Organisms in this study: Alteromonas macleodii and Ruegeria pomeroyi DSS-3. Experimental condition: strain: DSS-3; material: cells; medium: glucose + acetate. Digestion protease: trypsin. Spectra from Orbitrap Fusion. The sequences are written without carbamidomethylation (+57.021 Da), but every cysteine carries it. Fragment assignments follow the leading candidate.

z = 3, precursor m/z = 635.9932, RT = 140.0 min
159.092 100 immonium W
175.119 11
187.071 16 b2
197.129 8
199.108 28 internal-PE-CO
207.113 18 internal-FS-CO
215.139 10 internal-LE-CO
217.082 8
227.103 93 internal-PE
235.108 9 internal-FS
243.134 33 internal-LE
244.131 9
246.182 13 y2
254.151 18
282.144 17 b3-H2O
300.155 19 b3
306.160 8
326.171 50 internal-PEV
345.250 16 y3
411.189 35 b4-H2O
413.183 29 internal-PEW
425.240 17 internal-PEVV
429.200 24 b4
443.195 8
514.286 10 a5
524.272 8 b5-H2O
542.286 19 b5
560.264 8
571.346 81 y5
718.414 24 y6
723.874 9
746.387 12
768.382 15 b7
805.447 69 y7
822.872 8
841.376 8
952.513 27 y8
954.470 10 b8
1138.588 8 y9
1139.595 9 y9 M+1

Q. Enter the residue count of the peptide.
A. The peptide has 16 residues.

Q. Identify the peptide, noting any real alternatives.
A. EGLEIPEWFSFPEVVK, probability 0.99

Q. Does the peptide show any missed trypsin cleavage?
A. Missed sites: 0.

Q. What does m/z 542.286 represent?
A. m/z 542.286 is assigned as b5, that is, the first 5 residues (EGLEI), charge 1+.

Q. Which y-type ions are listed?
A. y2, y3, y5, y6, y7, y8 and y9.